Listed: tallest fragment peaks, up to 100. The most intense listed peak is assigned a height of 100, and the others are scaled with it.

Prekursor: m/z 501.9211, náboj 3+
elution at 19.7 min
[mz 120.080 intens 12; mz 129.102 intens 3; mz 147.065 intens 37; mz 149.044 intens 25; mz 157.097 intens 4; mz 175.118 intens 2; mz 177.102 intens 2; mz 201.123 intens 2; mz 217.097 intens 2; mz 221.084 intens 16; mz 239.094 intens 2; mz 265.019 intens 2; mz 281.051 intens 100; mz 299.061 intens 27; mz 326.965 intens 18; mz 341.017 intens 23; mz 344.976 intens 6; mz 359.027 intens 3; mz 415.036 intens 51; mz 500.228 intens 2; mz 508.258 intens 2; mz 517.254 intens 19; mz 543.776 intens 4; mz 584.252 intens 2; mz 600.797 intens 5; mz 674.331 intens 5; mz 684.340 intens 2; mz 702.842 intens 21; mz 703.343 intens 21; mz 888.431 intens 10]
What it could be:
1) VGFNANLRDPNMR: almost certain, 99%
Modified residues: none; Formula: C63H102N22O19S; Monoisotopic mass: 1502.7412 Da; Error: +0.2 ppm; Intensity explained: 23%; Cleavages seen: 7 of 12; Measured neutral mass: 1502.741 Da; Order taken from the database: N6-D9, P10-M12
Matched peaks:
mz,ion
703.343,y12(2+) 13C
702.842,y12(2+)
517.254,y4
120.080,imm(F)
674.331,y11(2+)
600.797,y10(2+)
543.776,y9(2+)
157.097,b2
129.102,a2
175.118,y1
508.258,y8(2+)
500.228,y4-NH3

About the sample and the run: The sample analysed here came from Escherichia coli. Enzyme: trypsin. The mass spectrometer was Orbitrap Astral.